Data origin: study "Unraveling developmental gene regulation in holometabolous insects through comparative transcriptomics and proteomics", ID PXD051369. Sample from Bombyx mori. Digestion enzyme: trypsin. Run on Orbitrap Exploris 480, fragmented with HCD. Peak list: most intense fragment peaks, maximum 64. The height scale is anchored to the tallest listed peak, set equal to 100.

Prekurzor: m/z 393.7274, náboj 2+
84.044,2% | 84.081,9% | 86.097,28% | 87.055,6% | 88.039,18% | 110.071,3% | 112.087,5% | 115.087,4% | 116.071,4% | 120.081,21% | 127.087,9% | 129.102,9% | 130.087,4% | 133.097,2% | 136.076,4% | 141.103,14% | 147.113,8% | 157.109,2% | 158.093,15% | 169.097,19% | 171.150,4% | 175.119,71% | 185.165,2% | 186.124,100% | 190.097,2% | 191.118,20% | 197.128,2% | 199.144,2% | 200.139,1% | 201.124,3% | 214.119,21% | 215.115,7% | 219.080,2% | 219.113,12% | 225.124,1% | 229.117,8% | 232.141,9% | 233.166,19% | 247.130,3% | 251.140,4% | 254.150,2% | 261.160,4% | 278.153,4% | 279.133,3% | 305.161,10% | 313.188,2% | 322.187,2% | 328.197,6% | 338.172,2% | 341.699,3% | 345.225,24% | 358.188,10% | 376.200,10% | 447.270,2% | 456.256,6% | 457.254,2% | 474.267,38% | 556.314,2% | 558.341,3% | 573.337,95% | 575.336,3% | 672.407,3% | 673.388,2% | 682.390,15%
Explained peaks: y1 +R = 175.119, y2 +G = 232.141, y3 +L = 345.225, y4 +E = 474.267, y5 +V = 573.337, y6 +V = 672.407, b2 +NV = 214.119, b3 +V = 313.188, y1-H2O = 157.109, y1-NH3 = 158.093, y2-NH3 = 215.115, y3-NH3 = 328.197, y4-H2O = 456.256, y5-NH3 = 556.314, a1 = 87.055, a2 = 186.124, internal VV-CO = 171.150, internal VV = 199.144, internal VE-CO = 201.124, internal VE = 229.117, immonium E-H2O = 84.044, immonium L/I = 86.097, immonium R-NH3 = 112.087
Rank 1: NVVELGR
Confidence: 0.99
Next best: nothing close
Calculated mass: 785.4396 Da
Precursor mass error: +0.9 ppm